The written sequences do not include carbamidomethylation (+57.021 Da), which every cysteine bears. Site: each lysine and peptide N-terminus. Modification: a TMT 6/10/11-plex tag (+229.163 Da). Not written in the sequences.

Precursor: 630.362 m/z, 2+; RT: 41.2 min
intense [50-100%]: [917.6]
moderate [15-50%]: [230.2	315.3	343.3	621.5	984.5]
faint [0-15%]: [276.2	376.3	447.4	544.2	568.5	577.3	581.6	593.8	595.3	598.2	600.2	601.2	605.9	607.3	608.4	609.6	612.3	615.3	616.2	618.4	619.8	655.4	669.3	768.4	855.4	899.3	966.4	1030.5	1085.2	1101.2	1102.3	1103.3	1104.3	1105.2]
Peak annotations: 276.2 y2 | 315.3 a1 | 343.3 b1 | 568.5 b4 | 621.5 prec-18(2+) | 669.3 b5 | 768.4 b6 | 855.4 b7 | 917.6 y9 | 966.4 b8-18 | 984.5 b8
Ranking:
* LPGATVSETR, confident, 99%
Molecular formula: C51[13C]4H95N14[15N]O18
Calculated monoisotopic mass: 1258.7084 Da
Matched intensity: 57%
Bond coverage: 6 of 9
From protein: Tectonin beta-propeller repeat-containing protein 2 (TECPR2, O15040)
Location: 383-392
Measured neutral mass: 1258.709 Da
Residues the ladder does not order: P2-A4, T9-R10

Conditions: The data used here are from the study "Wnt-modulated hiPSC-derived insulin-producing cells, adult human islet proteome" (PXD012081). The sample under study is from Homo sapiens. Conditions of this sample: run type: fraction series; material: hiPSC-derived pancreatic endocrine cells and adult pancreatic islets (mixed in TMT pool); extract: basic pH reversed-phase peptide fraction. The digest was prepared with trypsin. MS2 spectra: CID, acquired on Orbitrap Fusion. Fragment tolerance: 0.5 m/z.